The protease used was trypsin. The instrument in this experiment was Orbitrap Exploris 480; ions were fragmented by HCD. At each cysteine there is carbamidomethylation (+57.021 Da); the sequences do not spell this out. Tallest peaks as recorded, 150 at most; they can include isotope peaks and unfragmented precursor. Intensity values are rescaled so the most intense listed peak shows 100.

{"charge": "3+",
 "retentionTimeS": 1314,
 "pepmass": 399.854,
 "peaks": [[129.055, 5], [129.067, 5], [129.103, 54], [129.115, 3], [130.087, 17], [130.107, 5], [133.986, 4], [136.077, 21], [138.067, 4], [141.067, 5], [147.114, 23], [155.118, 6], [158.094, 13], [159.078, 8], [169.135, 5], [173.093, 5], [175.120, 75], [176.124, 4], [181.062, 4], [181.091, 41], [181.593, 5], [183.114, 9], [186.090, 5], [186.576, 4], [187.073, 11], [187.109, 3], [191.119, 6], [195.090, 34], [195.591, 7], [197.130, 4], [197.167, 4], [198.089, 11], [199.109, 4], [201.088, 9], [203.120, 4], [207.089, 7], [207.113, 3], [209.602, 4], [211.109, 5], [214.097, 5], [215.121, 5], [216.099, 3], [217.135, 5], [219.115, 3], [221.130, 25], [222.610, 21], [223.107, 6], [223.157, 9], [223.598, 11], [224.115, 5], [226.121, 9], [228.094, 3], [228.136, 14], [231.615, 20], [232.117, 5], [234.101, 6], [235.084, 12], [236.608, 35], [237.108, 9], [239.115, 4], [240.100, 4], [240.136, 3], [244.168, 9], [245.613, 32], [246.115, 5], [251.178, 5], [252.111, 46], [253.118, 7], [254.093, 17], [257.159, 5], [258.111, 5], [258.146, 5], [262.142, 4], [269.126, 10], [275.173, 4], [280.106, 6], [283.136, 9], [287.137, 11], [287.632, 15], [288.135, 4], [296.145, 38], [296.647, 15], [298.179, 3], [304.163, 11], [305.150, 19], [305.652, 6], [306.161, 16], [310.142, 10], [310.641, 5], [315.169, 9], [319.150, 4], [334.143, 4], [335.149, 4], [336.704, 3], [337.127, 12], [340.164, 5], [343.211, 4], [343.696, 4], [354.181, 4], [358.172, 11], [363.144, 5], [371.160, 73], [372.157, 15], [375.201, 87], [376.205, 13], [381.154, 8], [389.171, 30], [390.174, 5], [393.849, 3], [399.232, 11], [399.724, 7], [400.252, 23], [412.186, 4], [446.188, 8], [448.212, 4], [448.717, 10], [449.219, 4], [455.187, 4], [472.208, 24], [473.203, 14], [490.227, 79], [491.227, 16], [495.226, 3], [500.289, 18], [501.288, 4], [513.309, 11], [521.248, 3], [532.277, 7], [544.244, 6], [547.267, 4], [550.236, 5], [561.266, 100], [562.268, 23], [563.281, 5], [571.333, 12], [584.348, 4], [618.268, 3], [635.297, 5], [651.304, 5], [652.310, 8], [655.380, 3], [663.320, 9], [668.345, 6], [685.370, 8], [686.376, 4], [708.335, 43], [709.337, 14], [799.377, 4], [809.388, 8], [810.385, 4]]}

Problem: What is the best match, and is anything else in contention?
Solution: HNHTFADAER
How sure: confident
Next best: none in contention

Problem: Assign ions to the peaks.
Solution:
Imm-R 129.115
y1-NH3 158.094
int(AD-CO) 159.078
int(AE-CO) 173.093
y1 175.120
y1 isotope 176.124
b3-NH3^2 186.576
int(AD) 187.073
int(FA-CO) 191.119
b3^2 195.090
b3^2 isotope 195.591
int(AE) 201.088
int(FA) 219.115
a2 224.115
b2-H2O 234.101
b2-NH3 235.084
b4-H2O^2 236.608
b4-H2O^2 isotope 237.108
int(HT) 239.115
b4^2 245.613
b4^2 isotope 246.115
b2 252.111
int(ADA) 258.111
y2-NH3 287.137
y2 304.163
b5-H2O^2 310.142
b5-H2O^2 isotope 310.641
b5^2 319.150
int(FAD) 334.143
y3-NH3 358.172
b3-H2O 371.160
y3 375.201
y3 isotope 376.205
b3 389.171
b3 isotope 390.174
parent-H2O^3 393.849
b7^2 412.186
b4-H2O 472.208
y4-NH3 473.203
y4 490.227
y4 isotope 491.227
y5-NH3 544.244
y5 561.266
y5 isotope 562.268
b6 708.335
b6 isotope 709.337
y7 809.388
y7 isotope 810.385

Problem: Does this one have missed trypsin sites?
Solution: Missed cleavages: none.

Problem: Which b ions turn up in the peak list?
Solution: b2, b3, b4, b5, b6 and b7.